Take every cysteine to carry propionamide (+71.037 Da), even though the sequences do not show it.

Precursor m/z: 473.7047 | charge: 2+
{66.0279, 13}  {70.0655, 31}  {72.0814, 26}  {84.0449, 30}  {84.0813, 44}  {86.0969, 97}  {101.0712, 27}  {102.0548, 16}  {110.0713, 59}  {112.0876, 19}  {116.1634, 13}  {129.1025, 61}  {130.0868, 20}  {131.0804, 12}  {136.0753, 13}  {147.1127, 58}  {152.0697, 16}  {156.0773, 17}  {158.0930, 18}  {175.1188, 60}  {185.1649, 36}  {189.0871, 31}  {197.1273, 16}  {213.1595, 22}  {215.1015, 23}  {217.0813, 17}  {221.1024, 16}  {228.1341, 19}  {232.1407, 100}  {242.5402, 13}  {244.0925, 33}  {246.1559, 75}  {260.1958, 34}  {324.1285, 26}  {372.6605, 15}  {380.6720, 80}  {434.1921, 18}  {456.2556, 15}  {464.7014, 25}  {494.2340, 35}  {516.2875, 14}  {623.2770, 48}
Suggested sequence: ADHEFDGR
Probability correct: 0.98
PTMs: none | Elemental formula: C39H55N13O15 | Backbone bonds with an ion: 5 of 7 | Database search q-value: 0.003 | Protein: long-chain-fatty-acid--CoA ligase (SLC27A2, F1MQP2) | Position in protein: 480-487 | Species: Bos taurus | Measured neutral mass: 945.395 Da
Labelled peaks:
{66.0279, 13}(n/a)  {70.0655, 31}(n/a)  {72.0814, 26}(n/a)  {84.0449, 30}(imm. E-H2O)  {84.0813, 44}(n/a)  {86.0969, 97}(n/a)  {101.0712, 27}(n/a)  {102.0548, 16}(imm. E)  {110.0713, 59}(imm. H)  {112.0876, 19}(imm. R-NH3)  {116.1634, 13}(n/a)  {129.1025, 61}(n/a)  {130.0868, 20}(n/a)  {131.0804, 12}(n/a)  {136.0753, 13}(n/a)  {147.1127, 58}(n/a)  {152.0697, 16}(n/a)  {156.0773, 17}(n/a)  {158.0930, 18}(y1-NH3)  {175.1188, 60}(y1)  {185.1649, 36}(n/a)  {189.0871, 31}(n/a)  {197.1273, 16}(n/a)  {213.1595, 22}(n/a)  {215.1015, 23}(n/a)  {217.0813, 17}(n/a)  {221.1024, 16}(n/a)  {228.1341, 19}(n/a)  {232.1407, 100}(y2)  {242.5402, 13}(n/a)  {244.0925, 33}(n/a)  {246.1559, 75}(n/a)  {260.1958, 34}(n/a)  {324.1285, 26}(b3)  {372.6605, 15}(n/a)  {380.6720, 80}(y6(2+))  {434.1921, 18}(n/a)  {456.2556, 15}(n/a)  {464.7014, 25}(prec-H2O(2+))  {494.2340, 35}(y4)  {516.2875, 14}(n/a)  {623.2770, 48}(y5)

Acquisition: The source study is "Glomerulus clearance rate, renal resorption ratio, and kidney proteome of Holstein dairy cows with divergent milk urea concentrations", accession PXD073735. Material from Bos taurus was analysed. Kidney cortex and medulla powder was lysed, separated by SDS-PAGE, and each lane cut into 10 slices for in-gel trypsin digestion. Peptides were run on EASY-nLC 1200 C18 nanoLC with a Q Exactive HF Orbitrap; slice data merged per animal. Recorded for this sample: strain: German Holstein; material: kidney cortex and medulla; medium: total mixed ration, 15% crude protein. Proteins were subjected to digestion with trypsin. Instrument of acquisition: Q Exactive HF.